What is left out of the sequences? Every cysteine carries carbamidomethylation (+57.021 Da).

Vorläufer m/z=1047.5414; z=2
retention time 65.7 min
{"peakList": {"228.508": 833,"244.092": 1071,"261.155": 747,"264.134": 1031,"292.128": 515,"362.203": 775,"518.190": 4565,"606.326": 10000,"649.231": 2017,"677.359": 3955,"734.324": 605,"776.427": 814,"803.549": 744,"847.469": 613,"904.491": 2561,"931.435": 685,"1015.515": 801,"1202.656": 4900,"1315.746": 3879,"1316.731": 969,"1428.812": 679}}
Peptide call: QYGGEMILGLQGAVAPFTGGK
Confidence: confident, 99%
Formula: C94H148N24O28S
Theoretical neutral mass: 2093.0616 Da
Precursor error: +3.2 ppm
Intensity explained: 93%
Bond coverage: 11 of 20
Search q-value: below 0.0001
Observed mass: 2093.068 Da
Order not fixed by the main ion series: Q1-Y2, G3-M6, G9-Q11, P16-F17, G19-K21
Ion assignments:
- 244.092: internal GGE
- 261.155: y3
- 264.134: a2
- 292.128: b2
- 362.203: y4
- 518.190: b5-NH3
- 606.326: y6
- 649.231: b6-NH3
- 677.359: y7
- 776.427: y8
- 847.469: y9
- 904.491: y10
- 931.435: b9-H2O
- 1015.515: y11-NH3
- 1202.656: y13
- 1315.746: y14
- 1428.812: y15

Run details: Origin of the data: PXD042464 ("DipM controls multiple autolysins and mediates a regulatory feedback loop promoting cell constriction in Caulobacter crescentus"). The sample was prepared from Caulobacter vibrioides. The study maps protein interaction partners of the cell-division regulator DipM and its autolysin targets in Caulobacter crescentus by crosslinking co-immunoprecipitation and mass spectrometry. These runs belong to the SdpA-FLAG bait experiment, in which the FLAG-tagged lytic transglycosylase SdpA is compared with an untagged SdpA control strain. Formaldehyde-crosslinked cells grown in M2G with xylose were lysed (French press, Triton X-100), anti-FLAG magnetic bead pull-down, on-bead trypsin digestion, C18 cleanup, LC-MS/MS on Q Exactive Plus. Conditions of this sample: strain: NA1000 derivative; material: cells; extract: anti-FLAG co-immunoprecipitation after formaldehyde crosslinking. Cleavage enzyme: trypsin. Acquisition: HCD on Q Exactive Plus.